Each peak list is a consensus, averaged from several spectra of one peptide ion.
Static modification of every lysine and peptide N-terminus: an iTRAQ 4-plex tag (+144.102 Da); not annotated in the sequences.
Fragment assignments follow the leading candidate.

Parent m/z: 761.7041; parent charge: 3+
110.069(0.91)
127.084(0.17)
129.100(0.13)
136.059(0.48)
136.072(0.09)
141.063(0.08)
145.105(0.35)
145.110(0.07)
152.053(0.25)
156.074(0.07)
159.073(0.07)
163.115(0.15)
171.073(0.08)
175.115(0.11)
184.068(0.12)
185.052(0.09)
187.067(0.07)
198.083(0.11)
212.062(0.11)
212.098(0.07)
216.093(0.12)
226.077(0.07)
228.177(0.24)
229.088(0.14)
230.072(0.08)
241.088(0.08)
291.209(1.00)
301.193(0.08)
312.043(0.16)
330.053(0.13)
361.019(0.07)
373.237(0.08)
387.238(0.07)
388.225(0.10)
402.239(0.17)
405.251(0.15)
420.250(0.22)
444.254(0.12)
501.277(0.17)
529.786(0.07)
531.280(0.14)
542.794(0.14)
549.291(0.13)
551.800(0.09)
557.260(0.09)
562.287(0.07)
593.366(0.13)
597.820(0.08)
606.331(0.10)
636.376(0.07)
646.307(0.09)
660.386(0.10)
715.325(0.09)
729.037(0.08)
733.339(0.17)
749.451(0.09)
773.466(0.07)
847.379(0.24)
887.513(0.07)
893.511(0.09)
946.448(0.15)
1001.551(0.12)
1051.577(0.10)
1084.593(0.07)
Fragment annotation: y(1) +K at 291.209 | y(2) +E at 420.250 | y(3) +E at 549.291 | b(3) +KEN at 660.386 | b(4) +I at 773.466 | b(4)^2+ at 387.238 | b(5) +N at 887.513 | b(5)^2+ at 444.254 | b(6) +N at 1001.551 | b(6)^2+ at 501.277 | b(7)^2+ +T at 551.800 | y(2)-18 at 402.239 | y(3)-18 at 531.280 | y(4)-18 at 646.307 | y(5)-98 at 733.339 | y(6)-98 at 847.379 | y(7)-98 at 946.448 | b(7)-18 at 1084.593 | b(7)-18^2+ at 542.794 | precursor-98^3+ at 729.037 | int(NT-18) at 198.083 | int(NT) at 216.093 | int(NN) at 229.088 | imm. H at 110.069 | cleaved tag at 145.105
Peptide candidates:
1) KENINNTHVNS[+79.9663]DEEK (confidence 99%)
Modifications: phosphorylation on S11
Formula: C83[13C]9H152N26[15N]3O36P
Theoretical neutral mass: 2282.0905 Da
Share of listed intensity explained: 54%
Cleavages seen: 8 of 14
Order not fixed by the main ion series: K1-N3, H8-D12

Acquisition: Source species: Plasmodium falciparum. Fragment ions were generated by HCD.